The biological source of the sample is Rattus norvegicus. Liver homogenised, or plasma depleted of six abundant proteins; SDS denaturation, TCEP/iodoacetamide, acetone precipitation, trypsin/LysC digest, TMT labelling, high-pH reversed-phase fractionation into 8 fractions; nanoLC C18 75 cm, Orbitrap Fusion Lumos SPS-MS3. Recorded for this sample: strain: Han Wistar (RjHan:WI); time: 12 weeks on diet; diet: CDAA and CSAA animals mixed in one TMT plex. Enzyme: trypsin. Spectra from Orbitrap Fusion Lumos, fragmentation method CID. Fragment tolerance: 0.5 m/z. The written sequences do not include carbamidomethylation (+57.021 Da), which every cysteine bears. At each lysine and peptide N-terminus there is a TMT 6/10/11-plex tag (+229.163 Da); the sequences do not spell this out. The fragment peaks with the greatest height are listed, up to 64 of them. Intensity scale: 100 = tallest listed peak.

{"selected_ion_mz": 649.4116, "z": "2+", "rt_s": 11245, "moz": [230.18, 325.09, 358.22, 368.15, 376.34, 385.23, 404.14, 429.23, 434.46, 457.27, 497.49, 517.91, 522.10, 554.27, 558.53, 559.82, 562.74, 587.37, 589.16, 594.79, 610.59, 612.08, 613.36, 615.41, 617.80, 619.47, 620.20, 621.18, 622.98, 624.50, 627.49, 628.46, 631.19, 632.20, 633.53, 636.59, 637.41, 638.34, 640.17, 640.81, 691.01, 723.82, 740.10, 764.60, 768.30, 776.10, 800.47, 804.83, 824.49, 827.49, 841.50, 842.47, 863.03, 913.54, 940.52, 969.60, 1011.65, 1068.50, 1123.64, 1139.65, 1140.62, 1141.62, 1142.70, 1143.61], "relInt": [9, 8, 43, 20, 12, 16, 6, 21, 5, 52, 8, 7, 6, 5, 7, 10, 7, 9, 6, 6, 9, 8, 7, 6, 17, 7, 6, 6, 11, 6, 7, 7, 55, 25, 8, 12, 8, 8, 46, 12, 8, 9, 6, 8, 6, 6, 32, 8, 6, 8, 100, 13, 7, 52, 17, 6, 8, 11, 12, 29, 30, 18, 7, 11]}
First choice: GAVPVFIPLR
Confidence: 0.99
Modifications: only the fixed ones
Error: -2.6 ppm
Cleavages seen: 7 of 9
Protein: Kynurenine--oxoglutarate transaminase 3 (Kyat3, Q58FK9)
Taxon: Rattus norvegicus
Stretches of unproven order: V5-F6, P8-L9
Fragment matches: 841.50 = y7; 913.54 = b7; 457.27 = b3; 640.17 = prec-H2O 2+; 358.22 = b2; 800.47 = b6; 429.23 = a3; 368.15 = y3-NH3; 940.52 = y8; 385.23 = y3; 842.47 = y7 isotope; 1123.64 = b9; 1011.65 = y9; 628.46 = y5-NH3; 824.49 = y7-NH3; 554.27 = b4